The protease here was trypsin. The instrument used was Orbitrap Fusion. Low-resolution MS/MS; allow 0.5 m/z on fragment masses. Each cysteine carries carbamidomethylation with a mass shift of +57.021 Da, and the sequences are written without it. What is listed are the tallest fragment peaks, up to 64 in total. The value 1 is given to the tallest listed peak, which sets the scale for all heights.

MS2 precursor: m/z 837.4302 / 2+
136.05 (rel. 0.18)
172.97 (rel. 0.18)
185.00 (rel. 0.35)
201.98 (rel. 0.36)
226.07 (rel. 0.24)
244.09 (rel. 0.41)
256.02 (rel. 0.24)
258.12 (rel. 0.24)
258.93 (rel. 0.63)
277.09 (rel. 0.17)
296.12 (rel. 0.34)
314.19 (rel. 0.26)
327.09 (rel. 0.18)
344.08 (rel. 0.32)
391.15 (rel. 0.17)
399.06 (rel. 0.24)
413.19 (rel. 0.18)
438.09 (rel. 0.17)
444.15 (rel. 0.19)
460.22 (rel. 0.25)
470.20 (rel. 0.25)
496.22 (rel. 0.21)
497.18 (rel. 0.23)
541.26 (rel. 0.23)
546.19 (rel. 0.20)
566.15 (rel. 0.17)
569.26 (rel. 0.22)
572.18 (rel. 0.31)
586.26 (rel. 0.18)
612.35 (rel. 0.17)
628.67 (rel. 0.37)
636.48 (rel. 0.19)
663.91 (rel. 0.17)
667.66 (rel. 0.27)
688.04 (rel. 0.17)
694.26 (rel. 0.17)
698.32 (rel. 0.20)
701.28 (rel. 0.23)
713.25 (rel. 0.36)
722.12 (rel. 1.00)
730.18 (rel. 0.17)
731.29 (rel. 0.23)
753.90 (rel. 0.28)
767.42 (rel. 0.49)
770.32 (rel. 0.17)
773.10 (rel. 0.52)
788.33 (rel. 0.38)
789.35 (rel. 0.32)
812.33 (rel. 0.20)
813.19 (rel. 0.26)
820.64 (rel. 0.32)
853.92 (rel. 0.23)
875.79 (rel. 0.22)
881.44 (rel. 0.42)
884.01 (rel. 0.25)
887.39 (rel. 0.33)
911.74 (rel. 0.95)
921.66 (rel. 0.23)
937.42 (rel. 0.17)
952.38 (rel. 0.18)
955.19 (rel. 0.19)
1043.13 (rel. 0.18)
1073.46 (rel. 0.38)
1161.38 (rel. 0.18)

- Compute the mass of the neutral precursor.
  The calculation (m/z − 1.00728) × 2 returns 1672.846 Da.

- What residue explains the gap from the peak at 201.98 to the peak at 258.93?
  They sit 56.95 apart, and that matches glycine (G) (residue mass 57.02).

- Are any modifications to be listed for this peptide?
  No.

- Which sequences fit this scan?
  NSGIQTWVSQESLPK, 0.99

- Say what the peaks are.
  y2 (244.09); y6 (701.28); y7 (788.33); y8 (887.39); y9 (1073.46); b2 (201.98); b3 (258.93); y2-H2O (226.07); b2-NH3 (185.00); a4 (344.08); y4 or y8²⁺ (444.15); y7-H2O or b7-NH3 (770.32)